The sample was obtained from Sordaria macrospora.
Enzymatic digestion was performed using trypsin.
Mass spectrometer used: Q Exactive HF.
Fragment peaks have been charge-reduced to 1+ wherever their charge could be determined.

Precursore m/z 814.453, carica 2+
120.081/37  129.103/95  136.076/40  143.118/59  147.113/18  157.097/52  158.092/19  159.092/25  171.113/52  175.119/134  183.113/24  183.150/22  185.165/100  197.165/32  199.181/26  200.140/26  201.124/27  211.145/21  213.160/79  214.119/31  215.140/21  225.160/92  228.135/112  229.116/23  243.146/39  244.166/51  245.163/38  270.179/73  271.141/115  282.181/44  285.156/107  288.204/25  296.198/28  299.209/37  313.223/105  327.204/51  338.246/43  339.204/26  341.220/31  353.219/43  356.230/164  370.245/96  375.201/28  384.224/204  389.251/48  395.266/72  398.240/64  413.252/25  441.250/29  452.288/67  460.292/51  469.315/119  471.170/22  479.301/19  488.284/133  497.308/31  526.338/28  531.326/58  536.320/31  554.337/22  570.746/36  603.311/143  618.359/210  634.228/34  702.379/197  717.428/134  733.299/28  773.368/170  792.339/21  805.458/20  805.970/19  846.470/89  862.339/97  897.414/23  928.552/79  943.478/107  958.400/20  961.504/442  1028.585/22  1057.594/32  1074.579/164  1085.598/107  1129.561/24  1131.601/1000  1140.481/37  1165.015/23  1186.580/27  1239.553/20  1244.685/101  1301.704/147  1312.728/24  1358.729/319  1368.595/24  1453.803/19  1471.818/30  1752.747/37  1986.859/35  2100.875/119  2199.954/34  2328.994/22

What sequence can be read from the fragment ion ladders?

The neutral mass of the precursor (m/z 814.453, 2+) is 1626.891 Da.

From a start of water plus a proton (19.018), the y ions read from the C-terminal end:
y1 175.119: +156.101 = R
y2 288.204: +113.085 = L/I
y3 389.251: +101.047 = T
y4 460.292: +71.041 = A
y5 531.326: +71.034 = A
y6 618.359: +87.033 = S
y7 717.428: +99.069 = V
y8 846.470: +129.042 = E
y9 961.504: +115.034 = possibly D
y10 1074.579: +113.075 = L/I
y11 1131.601: +57.022 = G
y12 1244.685: +113.084 = L/I
y13 1301.704: +57.019 = G
y14 1358.729: +57.025 = G
y15 1471.818: +113.089 = L/I
What remains between the final y ion and the whole peptide (MH+)? 156.08 = perhaps G + V (order unknown)

b ladder, read from the N-terminal end, beginning with a proton (1.007):
b? 157.097: +156.090 = perhaps R, or G + V (order unknown)
b? 270.179: +113.082 = L/I
b? 327.204: +57.025 = G
b? 384.224: +57.020 = G
b? 497.308: +113.084 = L/I
b? 554.337: +57.029 = G
b? 1453.803: +899.466 = residues left unassigned
From the end of the b ladder to the whole peptide (MH+, less water): 156.09 = R

Reading, N- to C-terminus: [156.090 Da]LGGLGL[115.034 Da]EVSAATLR (unresolved stretches are given as masses). Leu and Ile weigh the same, so both are written L.

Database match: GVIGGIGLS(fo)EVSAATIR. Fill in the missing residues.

Gap 156.090 -> GV (156.090)
Gap 115.034 -> S(fo) (115.027)
Its calculated mass is 1626.894 Da, and the precursor gives 1626.891.

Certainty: 90%
Peak labels: 1131.601 (y11), 961.504 (y9), 1358.729 (y14), 618.359 (y6), 384.224 (b5), 1074.579 (y10), 356.230 (a5), 1301.704 (y13), 717.428 (y7), 175.119 (y1), 469.315 (a6), 228.135 (int(IGG)), 943.478 (y9-H2O), 285.156 (int(GGIG)), 1244.685 (y12), 185.165 (int(VI-CO)), 129.103 (a2), 846.470 (y8), 213.160 (int(VI)), 270.179 (b3), 143.118 (int(IG-CO)), 531.326 (y5), 157.097 (b2), 171.113 (int(IG)), 327.204 (b4), 460.292 (y4), 389.251 (y3), 299.209 (a4), 497.308 (b6), 341.220 (int(IGGI)), 536.320 (b7-H2O), 1471.818 (y15), 526.338 (a7), 288.204 (y2), 554.337 (b7), 215.140 (int(TI)), 805.458 (precursor-H2O 2+), 479.301 (b6-H2O), 1453.803 (b16), 158.092 (y1-NH3)